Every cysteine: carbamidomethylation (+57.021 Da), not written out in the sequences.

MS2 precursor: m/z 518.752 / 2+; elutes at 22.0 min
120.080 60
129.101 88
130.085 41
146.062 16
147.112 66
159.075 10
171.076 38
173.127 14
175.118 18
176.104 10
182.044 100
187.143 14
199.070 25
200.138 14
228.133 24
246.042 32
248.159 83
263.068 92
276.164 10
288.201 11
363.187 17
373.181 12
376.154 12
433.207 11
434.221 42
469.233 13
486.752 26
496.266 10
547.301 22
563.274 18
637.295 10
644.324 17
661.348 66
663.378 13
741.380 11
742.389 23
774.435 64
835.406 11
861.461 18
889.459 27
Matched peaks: y_1-H2O = 129.101, y_1-NH3 = 130.085, y_1 = 147.112, b_2-CH4SO = 199.070, IN-CO internal = 200.138, IN internal = 228.133, y_2 = 248.159, b_2 = 263.068, y_3 = 363.187, b_3 = 376.154, y_4 = 434.221, parent-CH4SO++ = 486.752, y_5 = 547.301, y_6-NH3 = 644.324, y_6 = 661.348, y_7 = 774.435
Candidate: DM[+15.9949]INIADTK
Match confidence: 99%
Modifications: oxidation on M2 | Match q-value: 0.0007 | Protein match: Eukaryotic translation initiation factor 3 subunit L (eif-3.L, Q95QW0) | Position in protein: 498-506

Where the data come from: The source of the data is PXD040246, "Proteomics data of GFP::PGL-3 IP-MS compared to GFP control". The sample comes from Caenorhabditis elegans. The protease used was trypsin. Which instrument and fragmentation? Orbitrap Exploris 480 and HCD.